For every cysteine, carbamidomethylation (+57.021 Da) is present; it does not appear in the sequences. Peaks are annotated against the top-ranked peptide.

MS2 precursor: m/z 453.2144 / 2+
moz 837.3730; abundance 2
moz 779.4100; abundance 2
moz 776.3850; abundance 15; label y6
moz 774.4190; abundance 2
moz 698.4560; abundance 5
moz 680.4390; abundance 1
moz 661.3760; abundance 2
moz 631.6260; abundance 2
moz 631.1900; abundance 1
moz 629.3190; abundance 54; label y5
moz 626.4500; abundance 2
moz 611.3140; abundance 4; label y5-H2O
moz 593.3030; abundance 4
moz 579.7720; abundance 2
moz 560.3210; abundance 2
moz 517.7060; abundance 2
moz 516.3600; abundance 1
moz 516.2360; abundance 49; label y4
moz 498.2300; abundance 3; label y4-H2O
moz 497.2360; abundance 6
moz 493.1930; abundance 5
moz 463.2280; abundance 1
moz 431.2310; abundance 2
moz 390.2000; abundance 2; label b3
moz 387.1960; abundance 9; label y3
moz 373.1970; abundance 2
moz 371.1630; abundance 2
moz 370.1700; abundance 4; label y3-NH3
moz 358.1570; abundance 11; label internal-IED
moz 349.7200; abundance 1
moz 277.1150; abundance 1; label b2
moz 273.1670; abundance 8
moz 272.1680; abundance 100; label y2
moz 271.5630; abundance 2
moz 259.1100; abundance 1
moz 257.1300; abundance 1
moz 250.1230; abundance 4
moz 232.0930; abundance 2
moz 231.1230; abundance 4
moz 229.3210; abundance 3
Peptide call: EFIEDPR, 99%
Modifications: none
Intensity explained: 76%
Bonds covered: 5 of 6
Protein's organism: Periconia digitata
Precursor neutral mass: 904.414 Da
Residues whose order the peaks leave open: P6-R7

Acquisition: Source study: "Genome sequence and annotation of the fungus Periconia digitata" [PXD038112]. Sample from Periconia digitata. The sample: strain: Y3 (CNCM I-4278); material: mycelium. Cleavage enzyme: trypsin. The mass spectrometer used for acquisition was timsTOF Pro.